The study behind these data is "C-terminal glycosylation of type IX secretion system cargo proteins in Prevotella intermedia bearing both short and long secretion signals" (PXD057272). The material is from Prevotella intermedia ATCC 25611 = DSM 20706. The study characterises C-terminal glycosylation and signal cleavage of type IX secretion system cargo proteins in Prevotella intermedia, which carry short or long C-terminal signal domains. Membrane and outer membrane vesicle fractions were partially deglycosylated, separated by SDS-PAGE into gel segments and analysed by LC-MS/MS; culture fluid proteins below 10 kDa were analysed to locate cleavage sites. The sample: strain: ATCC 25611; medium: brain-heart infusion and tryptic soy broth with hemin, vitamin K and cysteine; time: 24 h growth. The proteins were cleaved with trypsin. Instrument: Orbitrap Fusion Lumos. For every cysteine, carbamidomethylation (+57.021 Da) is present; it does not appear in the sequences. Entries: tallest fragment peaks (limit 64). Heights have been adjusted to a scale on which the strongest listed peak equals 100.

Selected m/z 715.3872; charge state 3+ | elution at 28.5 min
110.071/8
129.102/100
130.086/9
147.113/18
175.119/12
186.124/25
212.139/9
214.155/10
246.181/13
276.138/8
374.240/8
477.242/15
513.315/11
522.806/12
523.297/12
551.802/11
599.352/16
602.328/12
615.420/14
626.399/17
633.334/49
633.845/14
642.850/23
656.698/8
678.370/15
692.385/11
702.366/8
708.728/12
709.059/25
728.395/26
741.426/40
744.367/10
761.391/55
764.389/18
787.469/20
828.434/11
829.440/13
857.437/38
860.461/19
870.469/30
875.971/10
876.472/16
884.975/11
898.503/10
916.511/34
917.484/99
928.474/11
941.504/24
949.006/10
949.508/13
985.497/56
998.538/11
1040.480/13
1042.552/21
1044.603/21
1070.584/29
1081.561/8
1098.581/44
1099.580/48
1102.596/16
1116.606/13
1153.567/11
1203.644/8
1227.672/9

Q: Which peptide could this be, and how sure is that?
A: SRGVIIDEATGKGVQGVTSNR
Est. probability: 0.99

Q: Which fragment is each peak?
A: 175.119 y1 | 186.124 int GK | 477.242 y4 | 513.315 b5 | 523.297 y10++ | 551.802 y11++ | 602.328 y12++ | 626.399 b6 | 633.334 y6 | 633.845 b13-H2O++ | 642.850 b13++ | 692.385 b14++ | 702.366 y14++ | 741.426 b7 | 744.367 y7-NH3 | 761.391 y7 | 860.461 y8 | 870.469 b8 | 875.971 b18-H2O++ | 876.472 b18-NH3++ | 884.975 b18++ | 917.484 y9 | 941.504 b9 | 1042.552 b10 | 1081.561 b11-H2O | 1099.580 b11 | 1102.596 y11 | 1203.644 y12 | 1227.672 b12

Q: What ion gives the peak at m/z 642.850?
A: Ion: b13++. m/z: 642.850. Corresponds to the first 13 residues (SRGVIIDEATGKG), charge 2+.

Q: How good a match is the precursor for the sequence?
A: That is an error of +2.4 ppm, since the calculated m/z is 715.3855.

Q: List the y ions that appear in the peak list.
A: y1, y4, y6, y7, y8, y9, y10, y11, y12 and y14.